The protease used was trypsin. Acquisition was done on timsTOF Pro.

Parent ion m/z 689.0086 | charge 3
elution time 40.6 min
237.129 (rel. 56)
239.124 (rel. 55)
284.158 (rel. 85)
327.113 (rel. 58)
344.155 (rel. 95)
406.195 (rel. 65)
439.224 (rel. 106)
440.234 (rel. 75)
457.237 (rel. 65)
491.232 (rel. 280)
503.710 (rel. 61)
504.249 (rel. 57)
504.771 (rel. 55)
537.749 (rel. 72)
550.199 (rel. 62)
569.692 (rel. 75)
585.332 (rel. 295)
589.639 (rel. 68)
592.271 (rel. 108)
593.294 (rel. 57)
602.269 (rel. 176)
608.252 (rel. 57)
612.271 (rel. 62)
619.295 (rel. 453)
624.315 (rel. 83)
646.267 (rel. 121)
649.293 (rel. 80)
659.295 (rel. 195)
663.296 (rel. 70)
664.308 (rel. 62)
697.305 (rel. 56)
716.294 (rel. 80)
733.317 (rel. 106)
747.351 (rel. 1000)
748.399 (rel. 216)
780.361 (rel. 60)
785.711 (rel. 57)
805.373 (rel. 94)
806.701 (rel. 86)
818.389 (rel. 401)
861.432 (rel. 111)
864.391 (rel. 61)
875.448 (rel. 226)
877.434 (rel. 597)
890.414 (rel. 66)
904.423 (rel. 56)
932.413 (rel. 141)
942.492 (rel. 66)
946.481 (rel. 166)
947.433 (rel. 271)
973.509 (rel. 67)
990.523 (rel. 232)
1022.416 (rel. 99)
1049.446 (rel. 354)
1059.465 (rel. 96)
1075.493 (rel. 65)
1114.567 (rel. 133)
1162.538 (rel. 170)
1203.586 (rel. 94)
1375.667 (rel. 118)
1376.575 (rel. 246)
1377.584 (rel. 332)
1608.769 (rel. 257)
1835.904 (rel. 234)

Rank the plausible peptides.
1) KTQNIYELQEAGAQGVC[Carbamidomethyl]R 99%

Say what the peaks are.
747.351 → y7
877.434 → b7
619.295 → y5
818.389 → y8
585.332 → b5
491.232 → y4
947.433 → y9
990.523 → b8
748.399 → b6
602.269 → y5-NH3
1375.667 → b12
439.224 → b7(2+)
344.155 → int. TQN
624.315 → b10(2+)
973.509 → b8-NH3
457.237 → int. TQNI
406.195 → int. IYE
1075.493 → y10

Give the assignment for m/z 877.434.
m/z 877.434 represents b7, namely the first 7 residues (KTQNIYE), charge 1+.

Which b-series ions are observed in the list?
b5, b6, b7, b8, b10 and b12.

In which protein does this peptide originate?
Vitellogenin-like (LOC113039913, A0A6P6J7D4, Carassius auratus), residues 146 to 163; the same sequence is also encoded elsewhere (other genes: 36).